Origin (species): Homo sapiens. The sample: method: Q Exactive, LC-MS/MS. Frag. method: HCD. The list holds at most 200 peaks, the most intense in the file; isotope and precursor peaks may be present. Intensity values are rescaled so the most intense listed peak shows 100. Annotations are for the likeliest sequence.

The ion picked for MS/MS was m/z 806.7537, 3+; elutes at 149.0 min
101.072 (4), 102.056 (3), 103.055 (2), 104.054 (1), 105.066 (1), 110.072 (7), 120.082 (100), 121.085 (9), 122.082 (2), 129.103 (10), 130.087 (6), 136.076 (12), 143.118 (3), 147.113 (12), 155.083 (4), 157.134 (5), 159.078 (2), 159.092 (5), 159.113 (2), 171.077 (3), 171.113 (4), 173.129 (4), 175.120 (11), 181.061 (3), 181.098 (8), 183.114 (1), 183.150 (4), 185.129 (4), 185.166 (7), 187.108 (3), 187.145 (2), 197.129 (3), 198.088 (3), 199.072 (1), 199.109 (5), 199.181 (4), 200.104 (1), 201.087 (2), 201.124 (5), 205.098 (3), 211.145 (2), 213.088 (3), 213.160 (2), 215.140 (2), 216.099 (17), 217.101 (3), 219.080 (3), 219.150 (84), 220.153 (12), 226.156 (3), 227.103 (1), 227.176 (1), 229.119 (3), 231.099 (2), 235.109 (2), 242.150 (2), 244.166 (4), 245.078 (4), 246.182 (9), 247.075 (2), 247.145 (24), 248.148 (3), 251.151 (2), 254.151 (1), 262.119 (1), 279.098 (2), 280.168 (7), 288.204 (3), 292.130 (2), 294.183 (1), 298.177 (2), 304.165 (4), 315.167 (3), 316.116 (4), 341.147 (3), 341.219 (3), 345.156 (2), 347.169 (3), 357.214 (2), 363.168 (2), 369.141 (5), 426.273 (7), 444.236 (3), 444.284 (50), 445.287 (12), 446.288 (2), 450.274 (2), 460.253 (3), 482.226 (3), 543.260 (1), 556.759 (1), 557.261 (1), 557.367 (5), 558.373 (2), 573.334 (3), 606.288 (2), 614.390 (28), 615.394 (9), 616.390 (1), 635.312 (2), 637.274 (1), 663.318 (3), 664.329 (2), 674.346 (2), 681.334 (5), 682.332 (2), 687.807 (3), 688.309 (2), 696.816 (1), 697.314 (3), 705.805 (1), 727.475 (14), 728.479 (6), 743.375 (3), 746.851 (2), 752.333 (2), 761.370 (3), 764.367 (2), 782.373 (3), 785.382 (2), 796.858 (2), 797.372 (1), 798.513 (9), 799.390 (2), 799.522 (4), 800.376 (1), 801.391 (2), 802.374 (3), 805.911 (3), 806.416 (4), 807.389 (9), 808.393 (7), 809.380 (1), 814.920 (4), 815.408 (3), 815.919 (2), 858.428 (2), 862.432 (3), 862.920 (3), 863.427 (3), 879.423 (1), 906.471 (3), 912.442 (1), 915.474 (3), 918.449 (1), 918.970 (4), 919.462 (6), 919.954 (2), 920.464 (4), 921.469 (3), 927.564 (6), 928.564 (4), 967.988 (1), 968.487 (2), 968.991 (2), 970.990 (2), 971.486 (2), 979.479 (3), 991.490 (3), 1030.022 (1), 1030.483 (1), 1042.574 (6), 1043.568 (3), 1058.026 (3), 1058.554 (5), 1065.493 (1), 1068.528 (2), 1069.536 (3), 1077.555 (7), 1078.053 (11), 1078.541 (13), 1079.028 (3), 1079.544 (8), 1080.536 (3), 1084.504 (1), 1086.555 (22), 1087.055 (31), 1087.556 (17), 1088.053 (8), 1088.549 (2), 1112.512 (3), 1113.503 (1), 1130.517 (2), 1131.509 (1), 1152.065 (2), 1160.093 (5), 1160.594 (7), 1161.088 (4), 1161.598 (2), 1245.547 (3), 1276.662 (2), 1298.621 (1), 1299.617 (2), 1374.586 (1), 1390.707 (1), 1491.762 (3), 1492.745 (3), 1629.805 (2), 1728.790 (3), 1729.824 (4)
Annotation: y1 = 147.113; y2 = 246.182; y4 = 444.284; y5 = 557.367; y6 = 614.390; y7 = 727.475; y8 = 798.513; y10 = 1042.574; y14 = 1491.762; y15++ = 814.920; y21++ = 1086.555; y22++ = 1160.093; b2 = 247.145; b3 = 304.165; y1-H2O = 129.103; y1-NH3 = 130.087; y4-H2O = 426.273; y17-NH3++ = 906.471; y21-H2O++ = 1077.555; b19-NH3++ = 979.479; a2 = 219.150; internal-LG-CO = 143.118; internal-AL-CO = 157.134; internal-GT = 159.078; internal-LG = 171.113; internal-SL-CO = 173.129; internal-PT-H2O = 181.098; internal-SL-H2O = 183.114; internal-LP-CO = 183.150; internal-AL = 185.129; internal-QS-H2O = 198.088; internal-PT = 199.109; internal-EA = 201.087; internal-SL = 201.124; internal-FG = 205.098; internal-LP = 211.145; internal-QS = 216.099; internal-SF = 235.109; internal-ALG = 242.150; internal-DE = 245.078; internal-LH = 251.151; internal-FGG = 262.119; internal-PTV-H2O = 280.168; internal-PTV = 298.177; internal-DEA = 316.116; internal-FGGT = 363.168; imm. Q = 101.072; imm. E = 102.056; imm. H = 110.072; imm. F = 120.082; imm. F M+1 = 121.085; internal-QS M+1 = 217.101; a2 M+1 = 220.153; b2 M+1 = 248.148; y4 M+1 = 445.287; y4 M+2 = 446.288; y5 M+1 = 558.373; y6 M+1 = 615.394; y7 M+1 = 728.479; y8 M+1 = 799.522; y10 M+1 = 1043.568; y21-H2O++ M+1 = 1078.053; y21++ M+1 = 1087.055; y21++ M+2 = 1087.556; y21++ M+3 = 1088.053; y22++ M+1 = 1160.594; y22++ M+2 = 1161.088; y22++ M+3 = 1161.598
Suggested sequence: VFGGTQSLHTNSFDEALGLPTVK, probability 99%
Chemical formula: C108H168N28O35; Precursor error: +6.9 ppm; Explained intensity: 65%; Species: Homo sapiens